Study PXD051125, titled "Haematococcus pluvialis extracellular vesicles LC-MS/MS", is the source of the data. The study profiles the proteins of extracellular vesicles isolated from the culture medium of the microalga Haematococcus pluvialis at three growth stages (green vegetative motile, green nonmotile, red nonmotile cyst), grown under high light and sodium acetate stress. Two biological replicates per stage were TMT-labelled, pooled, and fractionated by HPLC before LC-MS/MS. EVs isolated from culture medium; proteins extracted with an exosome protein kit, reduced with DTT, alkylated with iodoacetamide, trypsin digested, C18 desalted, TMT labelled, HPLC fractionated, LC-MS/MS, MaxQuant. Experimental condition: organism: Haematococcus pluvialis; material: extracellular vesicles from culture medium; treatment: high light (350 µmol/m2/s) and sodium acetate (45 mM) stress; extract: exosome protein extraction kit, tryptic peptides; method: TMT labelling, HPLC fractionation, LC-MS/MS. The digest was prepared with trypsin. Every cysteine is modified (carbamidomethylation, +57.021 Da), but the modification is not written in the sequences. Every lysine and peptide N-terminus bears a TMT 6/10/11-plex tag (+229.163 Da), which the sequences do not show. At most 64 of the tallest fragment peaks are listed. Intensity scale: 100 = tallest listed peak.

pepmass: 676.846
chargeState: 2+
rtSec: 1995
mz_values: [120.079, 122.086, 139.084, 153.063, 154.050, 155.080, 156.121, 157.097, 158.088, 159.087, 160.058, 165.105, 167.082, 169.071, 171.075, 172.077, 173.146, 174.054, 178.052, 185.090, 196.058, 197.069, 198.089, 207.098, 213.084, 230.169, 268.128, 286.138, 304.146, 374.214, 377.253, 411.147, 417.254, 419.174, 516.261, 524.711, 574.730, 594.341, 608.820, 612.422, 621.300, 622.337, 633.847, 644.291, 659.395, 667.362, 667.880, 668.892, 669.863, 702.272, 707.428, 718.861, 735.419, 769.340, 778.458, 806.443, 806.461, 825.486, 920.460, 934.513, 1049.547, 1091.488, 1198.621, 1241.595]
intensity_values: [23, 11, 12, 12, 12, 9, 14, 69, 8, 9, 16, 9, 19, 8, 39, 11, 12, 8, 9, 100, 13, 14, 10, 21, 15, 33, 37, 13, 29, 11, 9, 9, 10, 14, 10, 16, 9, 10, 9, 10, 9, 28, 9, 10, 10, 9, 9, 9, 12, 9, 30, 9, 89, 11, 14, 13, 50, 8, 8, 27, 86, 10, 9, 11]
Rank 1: FSTGLAQDPST
Probability: 0.99
Lower-ranked matches: -
Modifications: only the fixed ones | Chemical formula: C56[13C]4H94N13[15N]O21 | Calculated mass: 1351.6823 Da | Bond coverage: 6 of 10 | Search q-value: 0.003 | From protein: Photosystem I P700 chlorophyll a apoprotein A2 (psaB, A0A0S2ID14) | Protein positions: 9-19 | Measured neutral mass: 1351.677 Da | Order not shown by the fragments: F1-G4, S10-T11
Peak assignments:
m/z 120.079: imm. F
m/z 207.098: y2
m/z 230.169: whole tag
m/z 286.138: y3-H2O
m/z 304.146: y3
m/z 419.174: y4
m/z 594.341: a4
m/z 622.337: b4
m/z 707.428: a5
m/z 735.419: b5
m/z 778.458: a6
m/z 806.461: b6
m/z 934.513: b7
m/z 1049.547: b8